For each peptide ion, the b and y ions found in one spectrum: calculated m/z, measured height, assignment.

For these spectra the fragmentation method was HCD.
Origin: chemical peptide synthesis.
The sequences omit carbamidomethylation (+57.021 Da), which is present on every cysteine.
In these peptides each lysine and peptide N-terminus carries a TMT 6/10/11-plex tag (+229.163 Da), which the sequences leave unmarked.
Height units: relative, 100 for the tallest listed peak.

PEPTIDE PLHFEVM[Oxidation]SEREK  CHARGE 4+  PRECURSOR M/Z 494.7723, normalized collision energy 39
m/z 853.477 I 1 b5,
m/z 724.434 I 2 b4,
m/z 700.358 I 10 y9^2,
m/z 626.824 I 10 y8^2,
m/z 577.366 I 31 b3,
m/z 562.303 I 7 y7^2,
m/z 550.294 I 1 b7^2,
m/z 512.927 I 1 y10^3,
m/z 512.768 I 5 y6^2,
m/z 505.318 I 8 y2,
m/z 476.776 I 4 b6^2,
m/z 440.307 I 100 b2,
m/z 439.251 I 7 y5^2,
m/z 427.242 I 25 b5^2,
m/z 395.735 I 6 y4^2,
m/z 376.276 I 10 y1,
m/z 362.721 I 11 b4^2,
m/z 331.213 I 8 y3^2,
m/z 327.223 I 3 b1,
m/z 289.187 I 43 b3^2

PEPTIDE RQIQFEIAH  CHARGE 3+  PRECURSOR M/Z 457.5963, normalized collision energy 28
m/z 1031.583 I 11 b6,
m/z 627.414 I 1 b3,
m/z 616.309 I 4 y5,
m/z 608.356 I 67 b8^2,
m/z 572.837 I 62 b7^2,
m/z 516.295 I 88 b6^2,
m/z 514.330 I 1 b2,
m/z 469.241 I 1 y4,
m/z 451.774 I 8 b5^2,
m/z 386.271 I 1 b1,
m/z 378.240 I 6 b4^2,
m/z 340.198 I 2 y3,
m/z 257.669 I 2 b2^2,
m/z 227.114 I 12 y2,
m/z 156.077 I 100 y1

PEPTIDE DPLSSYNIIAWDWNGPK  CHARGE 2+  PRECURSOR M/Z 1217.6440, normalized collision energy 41
m/z 1315.700 I 1 y9,
m/z 1303.710 I 3 b10,
m/z 1232.672 I 4 b9,
m/z 1202.616 I 3 y8,
m/z 1131.578 I 3 y7,
m/z 1119.588 I 11 b8,
m/z 1006.504 I 31 b7,
m/z 945.499 I 5 y6,
m/z 892.461 I 9 b6,
m/z 830.472 I 16 y5,
m/z 729.398 I 16 b5,
m/z 644.393 I 15 y4,
m/z 642.366 I 15 b4,
m/z 555.334 I 20 b3,
m/z 530.350 I 43 y3,
m/z 473.328 I 35 y2,
m/z 442.250 I 16 b2,
m/z 376.276 I 18 y1,
m/z 345.197 I 100 b1

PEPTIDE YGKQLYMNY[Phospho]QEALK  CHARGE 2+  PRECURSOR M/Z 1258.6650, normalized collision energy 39
m/z 1456.802 I 8 b8,
m/z 1342.759 I 7 b7,
m/z 1211.719 I 20 b6,
m/z 1174.571 I 5 y7,
m/z 1060.528 I 6 y6,
m/z 1048.656 I 22 b5,
m/z 1014.489 I 10 b12^2,
m/z 978.970 I 13 b11^2,
m/z 935.571 I 37 b4,
m/z 914.449 I 9 b10^2,
m/z 850.420 I 3 b9^2,
m/z 817.498 I 12 y5,
m/z 807.513 I 28 b3,
m/z 728.905 I 10 b8^2,
m/z 689.440 I 15 y4,
m/z 671.883 I 5 b7^2,
m/z 560.397 I 46 y3,
m/z 489.360 I 43 y2,
m/z 450.255 I 5 b2,
m/z 393.234 I 15 b1,
m/z 376.276 I 100 y1

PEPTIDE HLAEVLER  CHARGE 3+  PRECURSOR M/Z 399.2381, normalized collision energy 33
m/z 779.461 I 1 b5,
m/z 716.394 I 16 y6,
m/z 680.393 I 13 b4,
m/z 645.357 I 27 y5,
m/z 551.350 I 11 b3,
m/z 516.314 I 27 y4,
m/z 480.313 I 19 b2,
m/z 417.246 I 28 y3,
m/z 367.229 I 100 b1,
m/z 340.700 I 8 b4^2,
m/z 304.162 I 11 y2,
m/z 276.179 I 9 b3^2,
m/z 240.660 I 14 b2^2,
m/z 209.126 I 1 y3^2,
m/z 184.118 I 9 b1^2,
m/z 175.119 I 23 y1

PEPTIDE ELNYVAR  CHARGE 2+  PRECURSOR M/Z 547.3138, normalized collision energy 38
m/z 919.509 I 12 b6,
m/z 848.472 I 22 b5,
m/z 749.403 I 71 b4,
m/z 735.415 I 27 y6,
m/z 622.331 I 9 y5,
m/z 586.340 I 100 b3,
m/z 508.288 I 6 y4,
m/z 472.297 I 21 b2,
m/z 359.213 I 33 b1,
m/z 345.224 I 5 y3,
m/z 246.156 I 10 y2,
m/z 175.119 I 95 y1

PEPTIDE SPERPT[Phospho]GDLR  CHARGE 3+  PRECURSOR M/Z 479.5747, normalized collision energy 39
m/z 894.419 I 4 y7,
m/z 575.261 I 4 b8^2,
m/z 543.298 I 16 b3,
m/z 460.251 I 5 y4,
m/z 398.729 I 4 b5^2,
m/z 350.203 I 17 b4^2,
m/z 317.202 I 12 b1,
m/z 288.203 I 100 y2,
m/z 175.119 I 19 y1